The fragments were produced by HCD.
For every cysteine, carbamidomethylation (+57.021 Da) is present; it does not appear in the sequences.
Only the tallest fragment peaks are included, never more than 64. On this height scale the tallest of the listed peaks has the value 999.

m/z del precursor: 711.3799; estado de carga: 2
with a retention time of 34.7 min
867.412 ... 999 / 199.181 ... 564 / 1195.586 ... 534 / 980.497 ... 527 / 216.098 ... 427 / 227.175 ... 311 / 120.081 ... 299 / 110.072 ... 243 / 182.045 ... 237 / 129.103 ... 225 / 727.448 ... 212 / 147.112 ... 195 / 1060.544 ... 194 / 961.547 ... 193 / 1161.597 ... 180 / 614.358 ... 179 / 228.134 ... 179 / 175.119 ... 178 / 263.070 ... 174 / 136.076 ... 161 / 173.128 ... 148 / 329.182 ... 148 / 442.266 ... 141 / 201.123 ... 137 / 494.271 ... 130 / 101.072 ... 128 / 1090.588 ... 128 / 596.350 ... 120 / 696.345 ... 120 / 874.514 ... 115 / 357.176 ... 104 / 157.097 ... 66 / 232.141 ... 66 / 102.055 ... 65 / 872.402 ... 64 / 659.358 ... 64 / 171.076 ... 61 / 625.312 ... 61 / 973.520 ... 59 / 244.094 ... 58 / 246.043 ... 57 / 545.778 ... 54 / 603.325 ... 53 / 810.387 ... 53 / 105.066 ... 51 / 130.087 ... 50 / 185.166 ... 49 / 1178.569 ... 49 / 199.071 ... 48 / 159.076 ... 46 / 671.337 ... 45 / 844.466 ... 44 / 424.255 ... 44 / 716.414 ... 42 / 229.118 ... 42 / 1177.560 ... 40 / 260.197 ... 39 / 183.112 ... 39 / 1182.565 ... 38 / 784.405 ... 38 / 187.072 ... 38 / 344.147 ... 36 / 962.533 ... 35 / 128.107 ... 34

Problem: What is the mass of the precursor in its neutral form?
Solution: It comes to 1420.745 Da, via (m/z − 1.00728) × 2.

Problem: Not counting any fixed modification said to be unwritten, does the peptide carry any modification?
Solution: No reportable modification.

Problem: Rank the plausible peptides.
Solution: LISQIGNAMGYVR (99%)

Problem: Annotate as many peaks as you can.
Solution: 867.412 y8 | 199.181 a2 | 1195.586 y11 | 980.497 y9 | 216.098 int(SQ) | 227.175 b2 | 175.119 y1 | 136.076 Imm-Y | 173.128 int(IS-28) | 329.182 int(ISQ) | 442.266 b4 | 201.123 int(IS) | 494.271 y4 | 101.072 Imm-Q | 696.345 y6 | 625.312 y5 | 810.387 y7 | 1178.569 y11-17 | 424.255 b4-18 | 183.112 int(IS-18)

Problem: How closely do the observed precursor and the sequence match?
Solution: Since the calculated m/z is 711.3821, the error works out to -3.1 ppm.

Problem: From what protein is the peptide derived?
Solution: WASH complex subunit 4 (WASHC4, Q2M389), residues 915 to 927.

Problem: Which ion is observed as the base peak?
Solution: The ion y8 gives the peak at m/z 867.412; it corresponds to the last 8 residues (GNAMGYVR), charge 1+.

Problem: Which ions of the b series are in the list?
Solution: b2 and b4.